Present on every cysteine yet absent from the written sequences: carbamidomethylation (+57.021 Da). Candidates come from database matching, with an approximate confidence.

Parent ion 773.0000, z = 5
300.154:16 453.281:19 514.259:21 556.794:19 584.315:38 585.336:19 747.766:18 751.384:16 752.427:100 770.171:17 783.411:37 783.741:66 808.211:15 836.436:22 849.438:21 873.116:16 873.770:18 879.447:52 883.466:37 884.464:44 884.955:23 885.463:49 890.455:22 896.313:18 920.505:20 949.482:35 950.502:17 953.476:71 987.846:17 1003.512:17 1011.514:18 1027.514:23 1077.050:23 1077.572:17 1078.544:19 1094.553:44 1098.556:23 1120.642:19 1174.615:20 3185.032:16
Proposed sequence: DAIKPNLMQTLEGTPVFVHAGPFANIAHGNSSVLADK isolated at M+1, 0.90
Modified residues: none
Cleavages seen: 12 of 36
Protein match: Monofunctional C1-tetrahydrofolate synthase, mitochondrial (MTHFD1L, Q6UB35)
Protein's organism: Homo sapiens
Fragment ions: y9 890.46; y10 1027.51; y10++ 514.26; y11 1098.56; y17++ 849.44; y18++ 884.96; y19++ 953.48; y23++ 1174.62; y23+++ 783.41; y28+++ 950.50; b3 300.15; b7 752.43; b8 883.47; b9 1011.51; b10++ 556.79; b10-H2O 1094.55; internal IKPN 453.28; y23+++ iso1 783.74; b8 iso1 884.46; y18++ iso1 885.46

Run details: Sample organism: Homo sapiens. Sample conditions: material: cultured cells; fraction: HILIC fraction 14. Proteolysis: trypsin. The peptide ions were fragmented by HCD.